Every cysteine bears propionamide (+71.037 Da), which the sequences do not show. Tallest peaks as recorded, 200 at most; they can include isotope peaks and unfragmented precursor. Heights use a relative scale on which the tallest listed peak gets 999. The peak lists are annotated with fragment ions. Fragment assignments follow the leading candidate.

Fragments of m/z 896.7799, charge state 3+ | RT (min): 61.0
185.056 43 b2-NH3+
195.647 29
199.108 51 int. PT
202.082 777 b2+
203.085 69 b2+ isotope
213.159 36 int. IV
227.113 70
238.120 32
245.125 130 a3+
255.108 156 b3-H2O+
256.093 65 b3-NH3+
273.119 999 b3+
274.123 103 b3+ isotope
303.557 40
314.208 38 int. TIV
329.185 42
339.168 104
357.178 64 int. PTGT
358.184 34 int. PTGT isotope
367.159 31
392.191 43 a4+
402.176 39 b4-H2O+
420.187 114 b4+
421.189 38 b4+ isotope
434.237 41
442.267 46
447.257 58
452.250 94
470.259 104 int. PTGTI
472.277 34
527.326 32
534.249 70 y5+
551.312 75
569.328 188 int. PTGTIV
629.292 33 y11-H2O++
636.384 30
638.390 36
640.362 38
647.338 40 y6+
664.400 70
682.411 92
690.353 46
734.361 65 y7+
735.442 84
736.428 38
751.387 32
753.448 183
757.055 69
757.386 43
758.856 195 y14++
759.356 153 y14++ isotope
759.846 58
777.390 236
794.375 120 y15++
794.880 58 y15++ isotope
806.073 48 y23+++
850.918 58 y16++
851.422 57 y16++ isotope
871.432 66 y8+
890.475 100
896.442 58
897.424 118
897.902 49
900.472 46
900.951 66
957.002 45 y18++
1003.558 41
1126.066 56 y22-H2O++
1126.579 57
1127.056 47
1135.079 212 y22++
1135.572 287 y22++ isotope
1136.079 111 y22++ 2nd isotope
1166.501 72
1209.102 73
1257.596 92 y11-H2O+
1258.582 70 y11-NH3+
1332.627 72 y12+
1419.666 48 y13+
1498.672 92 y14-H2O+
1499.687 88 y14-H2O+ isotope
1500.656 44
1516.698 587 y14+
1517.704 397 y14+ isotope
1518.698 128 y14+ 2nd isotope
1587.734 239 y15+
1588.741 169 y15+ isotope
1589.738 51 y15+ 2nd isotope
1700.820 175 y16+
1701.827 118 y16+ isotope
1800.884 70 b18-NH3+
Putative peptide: NSAFPTGTIVLAPSGW[Oxidation]TTHSISNGEK - moderate, 65%; alternatively NSAFPTGTIVLAPSGWTTH[Oxidation]SISNGEK - very low, 5%
The doubt is over which residue is modified.

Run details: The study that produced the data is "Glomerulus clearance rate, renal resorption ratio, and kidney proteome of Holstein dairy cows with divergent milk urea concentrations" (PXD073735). Species sampled: Bos taurus. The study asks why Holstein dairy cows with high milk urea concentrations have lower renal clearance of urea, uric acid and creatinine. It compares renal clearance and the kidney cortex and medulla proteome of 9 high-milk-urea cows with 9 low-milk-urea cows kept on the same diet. Digest: trypsin. The instrument used was Q Exactive HF.